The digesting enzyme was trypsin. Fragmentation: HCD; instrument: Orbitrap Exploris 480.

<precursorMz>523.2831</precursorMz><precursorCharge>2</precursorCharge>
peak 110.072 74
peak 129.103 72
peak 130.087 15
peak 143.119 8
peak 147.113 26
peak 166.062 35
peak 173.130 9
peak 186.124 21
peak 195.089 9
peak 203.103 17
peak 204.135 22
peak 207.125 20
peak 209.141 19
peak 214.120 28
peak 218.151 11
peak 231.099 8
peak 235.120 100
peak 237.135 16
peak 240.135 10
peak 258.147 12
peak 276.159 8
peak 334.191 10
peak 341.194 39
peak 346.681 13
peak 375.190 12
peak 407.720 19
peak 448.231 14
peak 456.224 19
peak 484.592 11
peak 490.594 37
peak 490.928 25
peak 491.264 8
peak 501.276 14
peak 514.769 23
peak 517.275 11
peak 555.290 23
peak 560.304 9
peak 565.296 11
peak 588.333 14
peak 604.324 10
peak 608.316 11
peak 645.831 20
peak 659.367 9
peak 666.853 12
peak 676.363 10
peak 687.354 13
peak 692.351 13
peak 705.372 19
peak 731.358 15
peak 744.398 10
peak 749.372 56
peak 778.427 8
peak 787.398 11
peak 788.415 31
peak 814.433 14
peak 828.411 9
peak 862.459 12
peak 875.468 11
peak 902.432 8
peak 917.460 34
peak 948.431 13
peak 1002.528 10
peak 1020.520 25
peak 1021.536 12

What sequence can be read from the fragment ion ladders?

With m/z 523.2831 and charge 2+, the precursor has a neutral mass of 1044.552 Da.

The y ladder begins at 19.018 (water plus a proton) and is read from the C-terminus:
y1 147.113: +128.095 = K
y2 218.151: +71.038 = A
y(n) 588.333: +370.182 = a gap, left open
y(n) 659.367: +71.034 = A
y(n) 788.415: +129.048 = E
y(n) 917.460: +129.045 = E
Intact peptide (MH+) less the final y ion: 128.10 = K

For the b series, read from the N-terminus and start from a proton (1.007):
b2 258.147: +257.140 = a gap, perhaps E + K, or R + T
b(n) 828.411: +570.264 = a gap, left open
MH+ minus water minus the last b ion: 199.14 = a gap, perhaps A + K

Putting the steps together: KEEA(370.182 Da)AK. This is not a full sequence.

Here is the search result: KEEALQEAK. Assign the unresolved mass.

370.182 Da is LQE, whose residues add up to 370.185.
The whole peptide comes to 1044.545 Da, against 1044.552 measured.

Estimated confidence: confident, 99%
Peak annotations:
- 129.103: y1-H2O
- 130.087: y1-NH3
- 147.113: y1
- 218.151: y2
- 240.135: b2-H2O
- 258.147: b2
- 514.769: precursor-NH3++
- 588.333: y5
- 659.367: y6
- 788.415: y7
- 828.411: b7
- 917.460: y8